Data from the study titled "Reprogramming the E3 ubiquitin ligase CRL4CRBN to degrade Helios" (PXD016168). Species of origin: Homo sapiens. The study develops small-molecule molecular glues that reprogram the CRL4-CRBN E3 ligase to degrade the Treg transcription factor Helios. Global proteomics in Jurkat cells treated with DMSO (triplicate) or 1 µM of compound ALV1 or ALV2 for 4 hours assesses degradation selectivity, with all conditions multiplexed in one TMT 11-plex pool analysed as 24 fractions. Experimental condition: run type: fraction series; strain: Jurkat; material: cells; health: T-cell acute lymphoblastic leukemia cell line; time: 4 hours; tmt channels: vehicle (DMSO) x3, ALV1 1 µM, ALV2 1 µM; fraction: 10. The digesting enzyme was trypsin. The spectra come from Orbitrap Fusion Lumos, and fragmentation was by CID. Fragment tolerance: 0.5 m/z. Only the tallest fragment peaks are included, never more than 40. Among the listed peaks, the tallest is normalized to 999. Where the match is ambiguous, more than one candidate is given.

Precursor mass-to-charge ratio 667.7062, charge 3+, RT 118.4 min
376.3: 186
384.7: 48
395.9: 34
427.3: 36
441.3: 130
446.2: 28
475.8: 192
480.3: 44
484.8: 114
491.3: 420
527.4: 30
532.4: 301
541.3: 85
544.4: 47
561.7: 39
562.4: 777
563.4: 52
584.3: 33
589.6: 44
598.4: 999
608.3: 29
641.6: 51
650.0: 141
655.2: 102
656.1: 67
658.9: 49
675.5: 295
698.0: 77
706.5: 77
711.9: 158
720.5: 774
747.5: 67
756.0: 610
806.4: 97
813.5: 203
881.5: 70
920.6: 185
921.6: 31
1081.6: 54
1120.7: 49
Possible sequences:
1. [+229.1629]-IHQC[+57.0215]ISINMLADK[+229.1629]: 0.99
Modified residues: a TMT 6/10/11-plex tag on the N-terminus, carbamidomethylation on C4 and a TMT 6/10/11-plex tag on K13
Monoisotopic mass: 2000.0953 Da
Precursor mass error: +0.7 ppm
Share of listed intensity explained: 88%
Source protein: Eukaryotic translation initiation factor 3 subunit E (EIF3E, P60228)
Residues: 347-359
What each peak is:
  376.3 y(1) +K[+229.1629]
  491.3 y(2) +D
  562.4 y(3) +A
  675.5 y(4) +L
  806.4 y(5) +M
  920.6 y(6) +N
  1120.7 y(8) +SI
  480.3 b(2) +[+229.1629]-IH
  384.7 b(4)²⁺ +QC[+57.0215]
  881.5 b(5) +I
  441.3 b(5)²⁺
  484.8 b(6)²⁺ +S
  1081.6 b(7) +I
  541.3 b(7)²⁺
  598.4 b(8)²⁺ +N
  720.5 b(10)²⁺ +ML
  756.0 b(11)²⁺ +A
  813.5 b(12)²⁺ +D
  544.4 y(3)-H2O
  475.8 b(6)-H2O²⁺
  532.4 b(7)-H2O²⁺
  655.2 b(9)-H2O²⁺ or b(9)-NH3²⁺
  711.9 b(10)-NH3²⁺ or b(10)-H2O²⁺
  563.4 y(3)+i
  921.6 y(6)+i